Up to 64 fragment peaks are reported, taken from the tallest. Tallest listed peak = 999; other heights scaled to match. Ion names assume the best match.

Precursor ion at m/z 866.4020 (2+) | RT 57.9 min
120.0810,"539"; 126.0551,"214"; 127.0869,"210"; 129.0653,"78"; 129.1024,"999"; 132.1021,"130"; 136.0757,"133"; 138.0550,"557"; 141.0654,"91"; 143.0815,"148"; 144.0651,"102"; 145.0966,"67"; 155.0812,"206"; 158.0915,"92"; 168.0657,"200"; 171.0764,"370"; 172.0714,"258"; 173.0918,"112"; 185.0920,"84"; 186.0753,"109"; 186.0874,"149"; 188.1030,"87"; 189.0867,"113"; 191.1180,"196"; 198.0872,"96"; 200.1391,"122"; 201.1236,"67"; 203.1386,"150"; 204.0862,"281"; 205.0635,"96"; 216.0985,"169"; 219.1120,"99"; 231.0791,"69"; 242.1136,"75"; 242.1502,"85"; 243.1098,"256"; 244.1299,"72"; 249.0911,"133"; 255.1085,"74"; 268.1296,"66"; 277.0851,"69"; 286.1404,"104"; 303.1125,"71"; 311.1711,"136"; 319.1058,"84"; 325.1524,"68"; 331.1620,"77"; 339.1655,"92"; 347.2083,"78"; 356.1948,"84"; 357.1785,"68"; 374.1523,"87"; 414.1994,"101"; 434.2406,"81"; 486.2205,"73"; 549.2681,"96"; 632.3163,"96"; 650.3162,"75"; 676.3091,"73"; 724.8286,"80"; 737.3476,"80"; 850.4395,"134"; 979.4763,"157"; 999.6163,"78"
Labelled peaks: 132.10 y1, 203.14 y2, 219.11 b2, 347.21 b3, 434.24 b4, 549.27 b5, 650.32 b6, 737.35 b7, 850.44 b8, 979.48 b9, 356.19 y4-18, 357.18 y4-17, 191.12 a2, 243.11 GNA internal, 303.11 MGN internal, 331.16 KSD internal, 374.15 MGNA internal, 120.08 immonium F
Leading candidate: FAKSDTSLEM(ox)TMGNAL
Confidence in the match: likely, 65%
Also possible: FAKSDTSLEMTM(ox)GNAL, unlikely, 35%
Protein: Corticosteroid-binding globulin (SERPINA6, P08185) | Position in protein: 116-131 | Organism: Homo sapiens

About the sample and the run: The sample was sourced from Homo sapiens. The sample: material: urine; method: CE-MS/MS, Orbitrap Velos, positive mode, HCD. Proteolytic digestion was not part of the sample preparation.